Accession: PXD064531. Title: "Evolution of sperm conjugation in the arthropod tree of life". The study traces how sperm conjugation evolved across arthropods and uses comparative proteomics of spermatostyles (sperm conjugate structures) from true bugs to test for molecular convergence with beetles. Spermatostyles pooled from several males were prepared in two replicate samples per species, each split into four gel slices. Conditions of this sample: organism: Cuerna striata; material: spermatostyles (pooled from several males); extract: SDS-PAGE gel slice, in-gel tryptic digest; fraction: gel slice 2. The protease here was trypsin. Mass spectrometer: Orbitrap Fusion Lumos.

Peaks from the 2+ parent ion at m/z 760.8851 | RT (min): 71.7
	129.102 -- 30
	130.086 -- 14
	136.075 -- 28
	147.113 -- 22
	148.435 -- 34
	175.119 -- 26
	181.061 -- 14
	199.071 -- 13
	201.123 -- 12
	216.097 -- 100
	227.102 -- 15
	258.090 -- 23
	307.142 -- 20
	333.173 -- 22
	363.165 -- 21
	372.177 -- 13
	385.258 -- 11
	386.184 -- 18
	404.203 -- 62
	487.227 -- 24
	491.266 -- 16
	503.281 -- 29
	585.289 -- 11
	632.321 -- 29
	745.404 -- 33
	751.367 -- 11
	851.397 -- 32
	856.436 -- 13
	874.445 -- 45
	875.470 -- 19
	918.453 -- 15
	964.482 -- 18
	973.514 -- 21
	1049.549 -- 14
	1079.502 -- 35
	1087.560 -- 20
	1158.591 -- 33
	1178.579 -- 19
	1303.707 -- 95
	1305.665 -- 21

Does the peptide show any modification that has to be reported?
Yes, as follows: deamidation on Q9.

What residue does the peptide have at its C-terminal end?
Lysine, K.

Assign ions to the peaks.
147.113	y1 +K
333.173	y3 +GE
503.281	y5 +VA
632.321	y6 +Q[Deamidated]
745.404	y7 +I
874.445	y8 +E
973.514	y9 +V
1087.560	y10 +N
1158.591	y11 +A
1305.665	y12 +F
216.097	b2 +SQ
363.165	b3 +F
129.102	y1-18
130.086	y1-17
856.436	y8-18
199.071	b2-17
372.177	internal-EIQ[Deamidated]

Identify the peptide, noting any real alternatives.
SQFANVEIQ[Deamidated]VAGEK
ID confidence: 99%
Lower-ranked matches: -